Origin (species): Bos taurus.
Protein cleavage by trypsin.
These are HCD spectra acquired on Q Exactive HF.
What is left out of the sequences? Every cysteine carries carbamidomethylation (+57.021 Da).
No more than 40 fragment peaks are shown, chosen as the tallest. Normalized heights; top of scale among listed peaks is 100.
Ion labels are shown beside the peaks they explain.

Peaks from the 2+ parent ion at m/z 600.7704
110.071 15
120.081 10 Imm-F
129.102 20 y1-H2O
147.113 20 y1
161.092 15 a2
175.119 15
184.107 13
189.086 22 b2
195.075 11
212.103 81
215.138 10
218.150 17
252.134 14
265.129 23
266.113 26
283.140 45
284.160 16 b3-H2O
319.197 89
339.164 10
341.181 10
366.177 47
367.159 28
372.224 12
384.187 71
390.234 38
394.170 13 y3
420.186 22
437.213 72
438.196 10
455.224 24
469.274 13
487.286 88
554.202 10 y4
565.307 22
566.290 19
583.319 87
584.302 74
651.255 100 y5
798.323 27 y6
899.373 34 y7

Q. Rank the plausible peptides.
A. {"TSITFPCSCK": "near certain"}

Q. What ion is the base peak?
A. The ion at m/z 651.255 is y5, corresponding to the last 5 residues (PCSCK), charge 1+.

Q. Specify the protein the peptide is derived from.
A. CD82 antigen (CD82, A0AAA9RU66), residues 284 to 293.